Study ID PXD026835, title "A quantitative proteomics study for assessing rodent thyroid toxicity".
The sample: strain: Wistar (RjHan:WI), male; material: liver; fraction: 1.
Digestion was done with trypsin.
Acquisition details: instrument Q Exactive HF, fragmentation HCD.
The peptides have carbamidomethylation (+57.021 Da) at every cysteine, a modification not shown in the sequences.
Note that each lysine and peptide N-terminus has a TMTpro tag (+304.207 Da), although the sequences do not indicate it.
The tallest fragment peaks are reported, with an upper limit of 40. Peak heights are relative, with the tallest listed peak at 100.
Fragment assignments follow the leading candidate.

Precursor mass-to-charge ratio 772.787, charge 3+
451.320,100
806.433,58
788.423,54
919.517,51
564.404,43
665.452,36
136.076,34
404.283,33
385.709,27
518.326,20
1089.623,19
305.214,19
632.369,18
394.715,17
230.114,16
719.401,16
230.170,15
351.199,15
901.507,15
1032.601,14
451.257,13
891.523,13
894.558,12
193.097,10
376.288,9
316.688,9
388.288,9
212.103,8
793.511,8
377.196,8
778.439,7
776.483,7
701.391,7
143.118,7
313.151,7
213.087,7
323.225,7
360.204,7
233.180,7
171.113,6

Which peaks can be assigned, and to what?
136.076 (immonium Y), 143.118 (IG-CO internal), 171.113 (IG internal), 212.103 (TQ-H2O internal), 230.114 (TQ internal), 305.214 (intact tag), 376.288 (a(1)), 404.283 (b(1)), 451.320 (y(1)), 518.326 (b(2)), 564.404 (y(2)), 632.369 (b(3)), 665.452 (y(3)), 701.391 (b(4)-H2O), 719.401 (b(4)), 776.483 (y(4)-NH3), 778.439 (a(5)), 788.423 (b(5)-H2O), 793.511 (y(4)), 806.433 (b(5)), 891.523 (a(6)), 894.558 (y(5)), 901.507 (b(6)-H2O), 919.517 (b(6)), 1032.601 (b(7)), 1089.623 (b(8))

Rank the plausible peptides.
VNNSSLIGLGYTQTLK - confident

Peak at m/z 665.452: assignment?
You are looking at y(3) at m/z 665.452, which corresponds to the last 3 residues (TLK), charge 1+.